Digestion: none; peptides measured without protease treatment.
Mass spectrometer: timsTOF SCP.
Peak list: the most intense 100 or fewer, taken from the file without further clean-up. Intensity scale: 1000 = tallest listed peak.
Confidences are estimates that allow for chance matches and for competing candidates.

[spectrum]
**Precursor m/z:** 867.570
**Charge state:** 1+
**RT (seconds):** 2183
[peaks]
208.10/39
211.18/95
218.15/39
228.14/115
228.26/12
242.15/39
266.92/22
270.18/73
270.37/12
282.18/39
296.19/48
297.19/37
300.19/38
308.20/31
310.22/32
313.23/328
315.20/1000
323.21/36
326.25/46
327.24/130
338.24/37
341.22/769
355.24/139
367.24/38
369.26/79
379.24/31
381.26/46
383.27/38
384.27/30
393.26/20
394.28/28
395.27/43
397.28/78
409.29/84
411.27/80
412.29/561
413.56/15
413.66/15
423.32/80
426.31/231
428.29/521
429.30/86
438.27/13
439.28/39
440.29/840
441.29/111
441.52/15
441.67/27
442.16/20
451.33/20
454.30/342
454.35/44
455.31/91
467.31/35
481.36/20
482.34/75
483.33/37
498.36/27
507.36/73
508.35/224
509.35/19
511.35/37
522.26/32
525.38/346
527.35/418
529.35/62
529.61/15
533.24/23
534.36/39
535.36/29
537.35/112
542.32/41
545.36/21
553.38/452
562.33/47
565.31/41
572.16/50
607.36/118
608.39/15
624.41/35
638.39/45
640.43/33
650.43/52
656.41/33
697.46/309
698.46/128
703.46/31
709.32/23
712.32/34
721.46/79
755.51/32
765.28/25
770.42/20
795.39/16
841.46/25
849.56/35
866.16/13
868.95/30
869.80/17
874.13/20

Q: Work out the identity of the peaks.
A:
218.15: y2 +AK
315.20: y3 +P
428.29: y4 +L
527.35: y5 +V
640.43: y6 +L
697.46: y7 +G
228.14: b3 +AVG
341.22: b4 +L
440.29: b5 +V
553.38: b6 +L
650.43: b7 +P
721.46: b8 +A
297.19: y3-H2O
411.27: y4-NH3
323.21: b4-H2O
703.46: b8-H2O
313.23: a4
412.29: a5
525.38: a6
849.56: prec-H2O
270.18: int. VGL
282.18: int. LPA
326.25: int. LVL
369.26: int. VGLV
381.26: int. VLPA
383.27: int. GLVL
429.30: y4 iso1
441.29: b5 iso1
698.46: y7 iso1

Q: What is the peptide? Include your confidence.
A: AVGLVLPAK 99%

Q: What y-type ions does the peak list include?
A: y2, y3, y4, y5, y6 and y7.

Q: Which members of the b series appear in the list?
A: b3, b4, b5, b6, b7 and b8.